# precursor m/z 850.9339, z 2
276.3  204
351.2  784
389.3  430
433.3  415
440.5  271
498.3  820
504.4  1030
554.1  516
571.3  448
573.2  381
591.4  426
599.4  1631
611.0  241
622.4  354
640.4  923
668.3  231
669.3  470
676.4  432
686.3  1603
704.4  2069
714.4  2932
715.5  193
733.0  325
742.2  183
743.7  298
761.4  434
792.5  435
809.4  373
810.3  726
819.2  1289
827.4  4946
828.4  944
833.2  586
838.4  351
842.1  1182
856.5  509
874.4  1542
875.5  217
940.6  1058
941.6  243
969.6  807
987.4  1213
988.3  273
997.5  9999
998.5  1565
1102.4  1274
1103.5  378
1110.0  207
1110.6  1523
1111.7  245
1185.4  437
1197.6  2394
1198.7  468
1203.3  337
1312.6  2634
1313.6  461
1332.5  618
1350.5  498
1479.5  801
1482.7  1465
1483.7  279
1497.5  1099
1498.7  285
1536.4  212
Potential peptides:
- AM[Oxidation]GLDSIGILDTFFGK (very high)
Molecular formula: C77H121N17O24S | Monoisotopic mass: 1699.8491 Da | Precursor mass error: +2.4 ppm | Explained intensity: 85% | Measured neutral mass: 1699.853 Da | Residues whose order the peaks leave open: A1-M2, G15-K16
Peak assignments: 351.2 (y3) | 498.3 (y4) | 714.4 (y6) | 827.4 (y7) | 940.6 (y8) | 997.5 (y9) | 1110.6 (y10) | 1197.6 (y11) | 1312.6 (y12) | 1482.7 (y14) | 276.3 (b3) | 389.3 (b4) | 504.4 (b5) | 704.4 (b7) | 761.4 (b8) | 874.4 (b9) | 987.4 (b10) | 1102.4 (b11) | 1350.5 (b13) | 1497.5 (b14) | 809.4 (y7-H2O) | 810.3 (y7-NH3) | 573.2 (b6-H2O) | 686.3 (b7-H2O) | 856.5 (b9-H2O) | 969.6 (b10-H2O) | 1185.4 (b12-H2O) | 1332.5 (b13-H2O) | 676.4 (a7) | 599.4 (y5 or y11++) | 842.1 (precursor-H2O++) | 715.5 (y6 M+1) | 828.4 (y7 M+1) | 875.5 (b9 M+1) | 941.6 (y8 M+1) | 988.3 (b10 M+1) | 998.5 (y9 M+1) | 1103.5 (b11 M+1) | 1111.7 (y10 M+1) | 1198.7 (y11 M+1) | 1313.6 (y12 M+1) | 1483.7 (y14 M+1) | 1498.7 (b14 M+1)

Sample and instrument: Organisms in this study: Bathymodiolus thermophilus and Bathymodiolus azoricus. Sample conditions: material: gill tissue. The protease used was trypsin. Fragments were measured at unit resolution, so match them within 0.5 m/z.